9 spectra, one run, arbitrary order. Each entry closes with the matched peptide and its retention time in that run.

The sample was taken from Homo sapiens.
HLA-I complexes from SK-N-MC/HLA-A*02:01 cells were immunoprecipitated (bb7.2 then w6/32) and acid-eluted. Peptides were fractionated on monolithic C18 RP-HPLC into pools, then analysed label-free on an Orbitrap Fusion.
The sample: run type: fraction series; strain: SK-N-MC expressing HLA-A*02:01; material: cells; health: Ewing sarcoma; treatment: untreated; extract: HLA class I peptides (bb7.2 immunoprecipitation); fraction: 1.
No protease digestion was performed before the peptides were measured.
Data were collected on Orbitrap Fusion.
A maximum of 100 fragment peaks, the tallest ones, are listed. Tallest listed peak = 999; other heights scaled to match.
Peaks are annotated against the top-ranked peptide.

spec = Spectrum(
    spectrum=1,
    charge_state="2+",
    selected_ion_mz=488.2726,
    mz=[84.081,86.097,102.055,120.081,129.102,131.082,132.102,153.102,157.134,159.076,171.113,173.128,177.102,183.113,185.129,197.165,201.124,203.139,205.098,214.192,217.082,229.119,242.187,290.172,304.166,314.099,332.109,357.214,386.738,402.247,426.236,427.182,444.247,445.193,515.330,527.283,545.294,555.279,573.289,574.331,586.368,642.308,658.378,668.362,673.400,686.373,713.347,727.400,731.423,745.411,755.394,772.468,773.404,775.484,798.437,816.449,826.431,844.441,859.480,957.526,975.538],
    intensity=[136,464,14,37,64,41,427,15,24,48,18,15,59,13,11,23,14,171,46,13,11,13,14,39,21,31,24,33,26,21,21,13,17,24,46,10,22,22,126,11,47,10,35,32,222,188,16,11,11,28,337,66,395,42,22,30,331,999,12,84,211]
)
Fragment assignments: y1 at 132.102, y2 at 203.139, y3 at 290.172, b2 at 242.187, b3 at 357.214, b4 at 444.247, b5 at 573.289, b6 at 686.373, b7 at 773.404, b8 at 844.441, y2-H2O at 185.129, b4-H2O at 426.236, b5-H2O at 555.279, b6-H2O at 668.362, b7-H2O at 755.394, b8-H2O at 826.431, a2 at 214.192, a5 at 545.294, a6 at 658.378, a7 at 745.411, a8 at 816.449, prec at 975.538, SA-CO internal at 131.082, SA internal at 159.076, LS-CO internal at 173.128, LS-H2O internal at 183.113, LS internal at 201.124, SE internal at 217.082, LD internal at 229.119, DSE-H2O internal at 314.099, DSE internal at 332.109, LDSE internal at 445.193, Imm-K-NH3 at 84.081, Imm-L/I at 86.097, Imm-E at 102.055
Interpretation: KLDSELSAL - near certain, 99%
Likely also present: GFVSAIRQV/2 at m/z 488.78, with b2 at 205.098, b3 at 304.166, y3 at 402.247, y4 at 515.330, y5 at 586.368, y6 at 673.400, b7 at 731.423, y7 at 772.468, b8 at 859.480
tR = 60.2 min

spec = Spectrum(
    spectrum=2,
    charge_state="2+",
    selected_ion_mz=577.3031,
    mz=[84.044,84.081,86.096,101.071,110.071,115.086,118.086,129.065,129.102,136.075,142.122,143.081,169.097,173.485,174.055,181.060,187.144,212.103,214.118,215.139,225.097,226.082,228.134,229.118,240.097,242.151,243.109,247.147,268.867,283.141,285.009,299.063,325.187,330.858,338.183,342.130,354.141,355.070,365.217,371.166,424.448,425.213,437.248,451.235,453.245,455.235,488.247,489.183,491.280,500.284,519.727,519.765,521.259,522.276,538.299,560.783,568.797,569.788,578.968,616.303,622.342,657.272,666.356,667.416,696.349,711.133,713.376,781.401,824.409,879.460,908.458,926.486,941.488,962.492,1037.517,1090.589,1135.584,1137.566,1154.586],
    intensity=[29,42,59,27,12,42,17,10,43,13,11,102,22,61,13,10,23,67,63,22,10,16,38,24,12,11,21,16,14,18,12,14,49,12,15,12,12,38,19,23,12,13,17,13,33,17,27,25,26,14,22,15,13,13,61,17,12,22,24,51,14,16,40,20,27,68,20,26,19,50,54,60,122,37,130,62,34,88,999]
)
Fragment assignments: y1 at 118.086, y4 at 488.247, y5 at 616.303, b2 at 143.081, b3 at 214.118, b5 at 425.213, b6 at 538.299, b7 at 666.356, b9 at 908.458, y2-H2O at 228.134, y2-NH3 at 229.118, a2 at 115.086, Imm-Q-NH3 at 84.044, Imm-L/I at 86.096, Imm-Q at 101.071
Interpretation: AAAPNLQNQQV - near certain, 99%
tR = 44.4 min

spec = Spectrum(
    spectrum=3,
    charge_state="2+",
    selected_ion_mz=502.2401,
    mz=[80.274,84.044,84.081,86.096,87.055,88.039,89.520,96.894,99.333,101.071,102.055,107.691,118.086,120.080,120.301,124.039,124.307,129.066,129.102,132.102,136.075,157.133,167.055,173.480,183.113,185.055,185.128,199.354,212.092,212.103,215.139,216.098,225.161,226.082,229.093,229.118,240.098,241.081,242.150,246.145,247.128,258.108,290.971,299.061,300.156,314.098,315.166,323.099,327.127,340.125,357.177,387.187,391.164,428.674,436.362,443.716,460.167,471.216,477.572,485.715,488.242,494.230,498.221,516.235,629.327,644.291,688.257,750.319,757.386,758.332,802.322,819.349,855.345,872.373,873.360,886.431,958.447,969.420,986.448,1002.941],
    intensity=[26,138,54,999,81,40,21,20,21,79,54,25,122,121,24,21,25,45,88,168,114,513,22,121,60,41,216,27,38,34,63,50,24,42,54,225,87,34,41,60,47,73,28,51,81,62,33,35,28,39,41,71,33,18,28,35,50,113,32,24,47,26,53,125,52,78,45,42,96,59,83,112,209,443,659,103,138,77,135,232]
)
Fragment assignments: y1 at 132.102, y2 at 246.145, y4 at 488.242, y7 at 819.349, b2 at 185.128, b3 at 300.156, b4 at 387.187, b5 at 516.235, b6 at 644.291, b7 at 758.332, b8 at 872.373, y2-NH3 at 229.118, y4-NH3 at 471.216, y7-NH3 at 802.322, b5-H2O at 498.221, b8-NH3 at 855.345, a2 at 157.133, NN internal at 229.093, EQ-H2O internal at 240.098, EQ internal at 258.108, DSEQ internal at 460.167, Imm-E-H2O at 84.044, Imm-L/I at 86.096, Imm-N at 87.055, Imm-D at 88.039, Imm-Q at 101.071, Imm-E at 102.055
Interpretation: ALDSEQNNI - near certain, 99%
tR = 41.8 min

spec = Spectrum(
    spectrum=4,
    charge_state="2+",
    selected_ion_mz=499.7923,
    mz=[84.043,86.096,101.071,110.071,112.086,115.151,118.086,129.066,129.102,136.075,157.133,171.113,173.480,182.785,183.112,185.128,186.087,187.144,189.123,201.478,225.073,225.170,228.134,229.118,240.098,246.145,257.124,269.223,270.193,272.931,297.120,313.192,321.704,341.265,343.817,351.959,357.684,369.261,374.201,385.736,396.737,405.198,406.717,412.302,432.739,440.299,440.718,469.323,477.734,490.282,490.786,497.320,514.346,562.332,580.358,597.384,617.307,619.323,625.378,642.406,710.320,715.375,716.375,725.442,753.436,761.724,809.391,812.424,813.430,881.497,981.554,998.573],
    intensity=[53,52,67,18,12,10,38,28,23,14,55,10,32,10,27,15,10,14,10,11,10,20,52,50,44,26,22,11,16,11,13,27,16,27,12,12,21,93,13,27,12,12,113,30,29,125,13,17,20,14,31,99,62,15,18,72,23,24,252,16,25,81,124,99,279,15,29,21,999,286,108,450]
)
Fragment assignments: y1 at 118.086, y2 at 246.145, y3 at 374.201, b2 at 270.193, b3 at 369.261, b4 at 440.299, b5 at 497.320, b6 at 625.378, b6++ at 313.192, b7 at 753.436, b8 at 881.497, y2-H2O at 228.134, y2-NH3 at 229.118, b8-NH3++ at 432.739, a3 at 341.265, a4 at 412.302, a5 at 469.323, a6 at 597.384, a7 at 725.442, prec-H2O++ at 490.786, prec at 998.573, AGQ internal at 257.124, Imm-L/I at 86.096, Imm-Q at 101.071, Imm-R-NH3 at 112.086
Interpretation: RLVAGQQQV - near certain, 99%
tR = 30.9 min

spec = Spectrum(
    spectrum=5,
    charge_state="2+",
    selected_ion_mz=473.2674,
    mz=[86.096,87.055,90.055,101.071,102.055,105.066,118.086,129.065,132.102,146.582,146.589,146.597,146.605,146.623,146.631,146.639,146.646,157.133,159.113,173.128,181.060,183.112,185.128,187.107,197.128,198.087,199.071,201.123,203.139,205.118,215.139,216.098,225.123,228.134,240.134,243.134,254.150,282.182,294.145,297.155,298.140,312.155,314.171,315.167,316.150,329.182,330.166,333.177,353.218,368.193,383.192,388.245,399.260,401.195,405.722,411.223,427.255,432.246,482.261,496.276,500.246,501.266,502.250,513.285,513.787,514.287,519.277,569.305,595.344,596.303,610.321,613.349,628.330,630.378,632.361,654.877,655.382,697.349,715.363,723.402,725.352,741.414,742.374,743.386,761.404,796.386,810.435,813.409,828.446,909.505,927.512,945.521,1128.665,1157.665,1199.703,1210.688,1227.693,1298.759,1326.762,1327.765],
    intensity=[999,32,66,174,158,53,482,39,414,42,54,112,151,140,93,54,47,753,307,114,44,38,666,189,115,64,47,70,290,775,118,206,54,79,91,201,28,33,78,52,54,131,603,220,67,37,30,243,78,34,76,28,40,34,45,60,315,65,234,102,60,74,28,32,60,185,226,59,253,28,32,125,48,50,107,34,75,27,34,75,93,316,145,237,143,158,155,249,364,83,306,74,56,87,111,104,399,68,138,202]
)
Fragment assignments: y1 at 118.086, y2 at 205.118, y3 at 333.177, y4 at 432.246, y5 at 519.277, y6 at 632.361, y7 at 761.404, b2 at 185.128, b3 at 314.171, b4 at 427.255, b5 at 514.287, b6 at 613.349, b7 at 741.414, b8 at 828.446, y2-H2O at 187.107, y3-H2O at 315.167, y3-NH3 at 316.150, y5-H2O at 501.266, y5-NH3 at 502.250, y7-H2O at 743.386, b5-H2O at 496.276, b6-H2O at 595.344, b7-H2O at 723.402, b8-H2O at 810.435, a2 at 157.133, a4 at 399.260, prec at 945.521, IS-CO internal at 173.128, IS-H2O internal at 183.112, QS-H2O internal at 198.087, IS internal at 201.123, LE-CO internal at 215.139, QS internal at 216.098, LE-H2O internal at 225.123, VQ internal at 228.134, LE internal at 243.134, EIS-H2O internal at 312.155, EIS internal at 330.166, Imm-L/I at 86.096, Imm-Q at 101.071, Imm-E at 102.055
Interpretation: ALEISVQSV - near certain, 99%
tR = 74.1 min

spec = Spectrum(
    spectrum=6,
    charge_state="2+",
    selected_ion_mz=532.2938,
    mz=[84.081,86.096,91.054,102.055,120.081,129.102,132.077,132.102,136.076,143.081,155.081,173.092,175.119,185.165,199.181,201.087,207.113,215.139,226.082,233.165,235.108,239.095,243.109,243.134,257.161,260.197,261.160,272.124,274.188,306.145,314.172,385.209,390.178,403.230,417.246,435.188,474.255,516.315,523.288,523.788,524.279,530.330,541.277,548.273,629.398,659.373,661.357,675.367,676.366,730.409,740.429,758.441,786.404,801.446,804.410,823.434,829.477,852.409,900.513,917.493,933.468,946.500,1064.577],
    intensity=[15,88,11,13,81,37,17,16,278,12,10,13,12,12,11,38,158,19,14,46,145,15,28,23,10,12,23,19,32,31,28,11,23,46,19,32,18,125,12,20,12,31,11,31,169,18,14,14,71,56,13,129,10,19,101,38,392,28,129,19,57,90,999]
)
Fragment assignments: y2 at 274.188, y3 at 403.230, y4 at 516.315, y5 at 629.398, y6 at 758.441, y7 at 829.477, y8 at 900.513, b2 at 235.108, b3 at 306.145, b4 at 435.188, b5 at 548.273, b6 at 661.357, b8 at 946.500, y2-NH3 at 257.161, y6-H2O at 740.429, a2 at 207.113, prec-H2O++ at 523.288, AA internal at 143.081, AE-CO internal at 173.092, AE internal at 201.087, EL-CO internal at 215.139, EL internal at 243.134, AAE internal at 272.124, AEL internal at 314.172, AAEL internal at 385.209, Imm-L/I at 86.096, Imm-E at 102.055, Imm-Y at 136.076
Interpretation: YAAELIERV - near certain, 99%
tR = 61.4 min

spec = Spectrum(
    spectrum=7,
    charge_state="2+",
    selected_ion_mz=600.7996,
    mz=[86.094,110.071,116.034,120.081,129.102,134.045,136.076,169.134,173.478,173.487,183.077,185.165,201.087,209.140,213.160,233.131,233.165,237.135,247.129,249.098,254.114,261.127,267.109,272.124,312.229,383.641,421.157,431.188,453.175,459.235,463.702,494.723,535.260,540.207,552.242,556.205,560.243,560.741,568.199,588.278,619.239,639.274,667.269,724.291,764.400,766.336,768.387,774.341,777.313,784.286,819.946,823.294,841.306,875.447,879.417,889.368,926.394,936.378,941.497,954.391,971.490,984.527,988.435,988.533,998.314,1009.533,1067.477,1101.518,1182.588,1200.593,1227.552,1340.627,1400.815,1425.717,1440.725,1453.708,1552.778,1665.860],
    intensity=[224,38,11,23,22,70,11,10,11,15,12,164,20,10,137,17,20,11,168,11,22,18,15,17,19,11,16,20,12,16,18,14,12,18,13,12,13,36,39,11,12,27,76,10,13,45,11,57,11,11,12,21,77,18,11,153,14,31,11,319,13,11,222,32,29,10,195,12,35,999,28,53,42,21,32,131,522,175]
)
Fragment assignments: y4 at 459.235, y5 at 588.278, y7 at 774.341, y8 at 889.368, y9 at 988.435, y9++ at 494.723, y10 at 1101.518, b2 at 213.160, b3 at 312.229, b8 at 879.417, a2 at 185.165, prec at 1200.593, VDG internal at 272.124, GEEH internal at 453.175, Imm-H at 110.071, Imm-F at 120.081
Interpretation: VLVDGEEHVGF - near certain, 99%
tR = 63.0 min

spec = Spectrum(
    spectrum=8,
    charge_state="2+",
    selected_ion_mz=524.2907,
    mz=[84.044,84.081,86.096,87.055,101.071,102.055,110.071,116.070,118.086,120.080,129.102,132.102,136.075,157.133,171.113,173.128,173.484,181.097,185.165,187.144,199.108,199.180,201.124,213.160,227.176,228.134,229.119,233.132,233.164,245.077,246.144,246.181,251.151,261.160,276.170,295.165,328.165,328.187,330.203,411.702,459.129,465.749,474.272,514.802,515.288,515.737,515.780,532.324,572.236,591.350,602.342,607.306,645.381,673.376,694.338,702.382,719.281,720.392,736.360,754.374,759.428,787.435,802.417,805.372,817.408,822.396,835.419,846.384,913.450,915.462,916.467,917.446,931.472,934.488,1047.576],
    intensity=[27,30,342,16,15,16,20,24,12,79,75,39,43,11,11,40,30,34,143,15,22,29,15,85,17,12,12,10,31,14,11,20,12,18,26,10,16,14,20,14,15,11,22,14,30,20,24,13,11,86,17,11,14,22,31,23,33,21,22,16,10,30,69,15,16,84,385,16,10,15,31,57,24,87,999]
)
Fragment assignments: y1 at 118.086, y2 at 246.181, y5 at 591.350, y6 at 720.392, y7 at 835.419, y8 at 934.488, b2 at 213.160, b3 at 328.187, b8++ at 465.749, y6-H2O at 702.382, y7-H2O at 817.408, a2 at 185.165, prec-H2O++ at 515.288, prec-NH3++ at 515.780, prec at 1047.576, PTFK internal at 474.272, Imm-E-H2O at 84.044, Imm-K-NH3 at 84.081, Imm-L/I at 86.096, Imm-E at 102.055, Imm-F at 120.080
Interpretation: IVDEPTFKV - near certain, 99%
tR = 59.7 min

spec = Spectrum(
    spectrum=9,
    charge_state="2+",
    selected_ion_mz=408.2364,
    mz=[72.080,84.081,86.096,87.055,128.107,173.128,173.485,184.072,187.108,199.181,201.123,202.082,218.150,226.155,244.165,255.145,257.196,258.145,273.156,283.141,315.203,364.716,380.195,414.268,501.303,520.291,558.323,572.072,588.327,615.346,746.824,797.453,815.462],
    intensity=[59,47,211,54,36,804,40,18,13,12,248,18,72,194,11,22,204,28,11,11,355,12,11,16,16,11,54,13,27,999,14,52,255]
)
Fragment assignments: y2 at 218.150, y3 at 315.203, y4 at 414.268, y5 at 501.303, y6 at 558.323, y7 at 615.346, y8++ at 364.716, b2 at 201.123, b3 at 258.145, a2 at 173.128, prec at 815.462, GGS-H2O internal at 184.072, SV internal at 187.108, GGS internal at 202.082, PK internal at 226.155, Imm-V at 72.080, Imm-K-NH3 at 84.081, Imm-L/I at 86.096
Interpretation: SLGGSVPKA - near certain, 99%
tR = 31.2 min